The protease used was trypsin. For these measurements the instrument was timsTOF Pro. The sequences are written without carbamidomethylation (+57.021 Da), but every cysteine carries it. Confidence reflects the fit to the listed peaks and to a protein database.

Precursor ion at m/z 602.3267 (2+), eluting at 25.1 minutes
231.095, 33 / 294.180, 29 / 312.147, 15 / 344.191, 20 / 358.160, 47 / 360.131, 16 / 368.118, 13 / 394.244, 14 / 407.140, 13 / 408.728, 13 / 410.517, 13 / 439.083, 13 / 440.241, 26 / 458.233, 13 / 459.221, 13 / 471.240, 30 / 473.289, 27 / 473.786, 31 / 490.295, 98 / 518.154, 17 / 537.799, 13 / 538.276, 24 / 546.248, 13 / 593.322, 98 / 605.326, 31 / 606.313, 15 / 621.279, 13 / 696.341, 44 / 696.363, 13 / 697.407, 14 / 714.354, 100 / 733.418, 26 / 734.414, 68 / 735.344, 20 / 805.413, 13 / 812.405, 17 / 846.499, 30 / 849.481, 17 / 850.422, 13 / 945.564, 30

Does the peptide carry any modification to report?
No, nothing to report.

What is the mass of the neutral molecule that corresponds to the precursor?
In daltons, 1202.639, from (m/z − 1.00728) × 2.

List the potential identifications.
EEVLKDPVFK
Certainty: 0.99
Other candidates: none close

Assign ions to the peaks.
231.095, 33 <a(2)+> / 294.180, 29 <y(2)+> / 312.147, 15 <?> / 344.191, 20 <int(PVF)> / 358.160, 47 <b(3)+> / 360.131, 16 <?> / 368.118, 13 <?> / 394.244, 14 <?> / 407.140, 13 <?> / 408.728, 13 <?> / 410.517, 13 <?> / 439.083, 13 <?> / 440.241, 26 <?> / 458.233, 13 <?> / 459.221, 13 <int(DPVF)> / 471.240, 30 <b(4)+> / 473.289, 27 <y(8)++> / 473.786, 31 <y(8)++ isotope> / 490.295, 98 <y(4)+> / 518.154, 17 <?> / 537.799, 13 <y(9)++> / 538.276, 24 <?> / 546.248, 13 <?> / 593.322, 98 <prec-H2O++> / 605.326, 31 <y(5)+> / 606.313, 15 <?> / 621.279, 13 <?> / 696.341, 44 <?> / 696.363, 13 <b(6)-H2O+> / 697.407, 14 <?> / 714.354, 100 <b(6)+> / 733.418, 26 <y(6)+> / 734.414, 68 <?> / 735.344, 20 <?> / 805.413, 13 <?> / 812.405, 17 <?> / 846.499, 30 <y(7)+> / 849.481, 17 <?> / 850.422, 13 <?> / 945.564, 30 <y(8)+>

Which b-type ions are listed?
b3, b4 and b6.